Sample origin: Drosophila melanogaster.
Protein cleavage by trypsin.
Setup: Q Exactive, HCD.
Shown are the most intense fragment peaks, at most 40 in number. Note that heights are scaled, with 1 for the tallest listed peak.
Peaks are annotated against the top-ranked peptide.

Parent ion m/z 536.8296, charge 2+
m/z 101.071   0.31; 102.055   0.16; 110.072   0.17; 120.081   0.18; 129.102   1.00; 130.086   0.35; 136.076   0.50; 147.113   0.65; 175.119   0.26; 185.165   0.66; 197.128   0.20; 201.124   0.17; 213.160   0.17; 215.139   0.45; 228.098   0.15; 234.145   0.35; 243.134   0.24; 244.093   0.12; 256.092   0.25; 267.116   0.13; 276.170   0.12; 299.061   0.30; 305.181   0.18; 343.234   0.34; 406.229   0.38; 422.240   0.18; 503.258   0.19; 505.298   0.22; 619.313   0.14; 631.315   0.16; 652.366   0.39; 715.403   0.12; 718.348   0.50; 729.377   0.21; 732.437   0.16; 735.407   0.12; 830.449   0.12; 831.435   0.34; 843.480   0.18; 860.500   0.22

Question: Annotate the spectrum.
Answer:
- 147.113: y1 +K
- 343.234: y3 +PV
- 732.437: y6 +NFK
- 860.500: y7 +Q
- 213.160: b2 +IV
- 129.102: y1-H2O
- 130.086: y1-NH3
- 843.480: y7-NH3
- 422.240: y7-NH3^2
- 185.165: a2
- 101.071: imm. Q
- 120.081: imm. F

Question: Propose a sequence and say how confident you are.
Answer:
* IVQNFKPVK, 0.99